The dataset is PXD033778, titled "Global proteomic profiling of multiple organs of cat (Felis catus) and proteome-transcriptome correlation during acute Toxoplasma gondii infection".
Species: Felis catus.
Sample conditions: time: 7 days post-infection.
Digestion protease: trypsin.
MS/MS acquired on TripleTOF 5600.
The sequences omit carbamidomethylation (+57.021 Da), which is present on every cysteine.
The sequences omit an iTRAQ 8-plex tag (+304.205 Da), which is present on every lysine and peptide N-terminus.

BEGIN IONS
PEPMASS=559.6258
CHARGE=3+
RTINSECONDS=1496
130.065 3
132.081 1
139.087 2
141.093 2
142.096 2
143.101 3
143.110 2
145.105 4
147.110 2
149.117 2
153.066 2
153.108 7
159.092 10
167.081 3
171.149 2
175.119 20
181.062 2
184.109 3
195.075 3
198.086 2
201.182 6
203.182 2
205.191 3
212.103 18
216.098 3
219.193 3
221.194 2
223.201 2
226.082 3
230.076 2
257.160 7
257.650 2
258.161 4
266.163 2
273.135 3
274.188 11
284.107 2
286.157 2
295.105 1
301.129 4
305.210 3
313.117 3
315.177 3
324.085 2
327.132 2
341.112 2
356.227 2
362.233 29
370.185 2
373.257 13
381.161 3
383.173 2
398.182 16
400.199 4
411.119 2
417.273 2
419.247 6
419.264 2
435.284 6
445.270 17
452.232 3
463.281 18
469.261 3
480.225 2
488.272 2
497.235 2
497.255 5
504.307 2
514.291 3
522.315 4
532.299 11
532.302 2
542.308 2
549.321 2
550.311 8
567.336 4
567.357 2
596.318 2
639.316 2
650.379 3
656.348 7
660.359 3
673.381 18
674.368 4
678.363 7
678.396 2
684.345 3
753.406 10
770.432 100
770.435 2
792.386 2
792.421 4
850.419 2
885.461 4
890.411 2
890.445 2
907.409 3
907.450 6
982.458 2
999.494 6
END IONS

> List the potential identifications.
{"GTSQNDPNWVVR": "99%"}

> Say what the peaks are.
{"770.432": "y6", "362.233": "b1", "175.119": "y1", "673.381": "y5", "463.281": "b2", "212.103": "internal PN", "445.270": "b2-H2O", "398.182": "internal PNW", "373.257": "y3", "274.188": "y2", "159.092": "immonium W", "753.406": "y6-NH3", "550.311": "b3", "656.348": "y5-NH3", "678.363": "b4", "257.160": "y2-NH3", "435.284": "a2", "999.494": "y8", "907.450": "b6", "522.315": "a3", "258.161": "internal WV-CO", "301.129": "internal NW", "885.461": "y7", "400.199": "internal NWV", "792.421": "b5", "216.098": "internal SQ", "184.109": "internal PN-CO", "273.135": "internal NW-CO", "660.359": "b4-H2O", "650.379": "a4", "286.157": "internal WV", "542.308": "y4-NH3", "356.227": "y3-NH3", "230.076": "internal ND", "890.411": "b6-NH3", "198.086": "internal SQ-H2O", "327.132": "internal NDP", "532.302": "b3-H2O", "982.458": "y8-NH3", "596.318": "internal PNWVV"}

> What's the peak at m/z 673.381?
At m/z 673.381: y5, corresponding to the last 5 residues (NWVVR), charge 1+.

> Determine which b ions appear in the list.
b1, b2, b3, b4, b5 and b6.